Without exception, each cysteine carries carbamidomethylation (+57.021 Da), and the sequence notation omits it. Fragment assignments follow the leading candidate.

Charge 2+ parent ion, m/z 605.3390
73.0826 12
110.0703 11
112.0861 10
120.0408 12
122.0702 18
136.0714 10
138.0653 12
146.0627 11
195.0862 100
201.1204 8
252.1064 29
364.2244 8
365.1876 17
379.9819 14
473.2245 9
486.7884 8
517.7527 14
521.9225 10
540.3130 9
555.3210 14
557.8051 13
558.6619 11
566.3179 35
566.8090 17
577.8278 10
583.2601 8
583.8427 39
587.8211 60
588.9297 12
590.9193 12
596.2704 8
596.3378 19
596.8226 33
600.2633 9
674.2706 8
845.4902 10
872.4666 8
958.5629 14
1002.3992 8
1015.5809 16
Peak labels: {"y7": 845.4902, "y8": 958.5629, "y9": 1015.5809, "b2": 195.0862, "b3": 252.1064, "b4": 365.1876, "parent-H2O 2+": 596.3378, "parent-NH3 2+": 596.8226, "imm H": 110.0703, "imm R-NH3": 112.0861}
Likeliest peptide: GHGIGSK[+43.0058]LLER [very low, 30%]
Neutral mass: 1208.663 Da

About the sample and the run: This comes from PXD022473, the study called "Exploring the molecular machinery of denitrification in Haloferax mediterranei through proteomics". The sample is from Haloferax mediterranei ATCC 33500. The sample: strain: R-4 (ATCC 33500); material: membrane fraction (detergent micelles); genotype: wild type; treatment: anaerobic with 50 mM nitrate (denitrifying); time: 6 days anaerobic incubation; medium: 20% salt water with 0.5% yeast extract; extract: Triton X-100 solubilised membrane proteins; method: reversed-phase peptide LC, positive ESI QTOF, Auto MS/MS. Cleaved with trypsin. Frag. method: CID.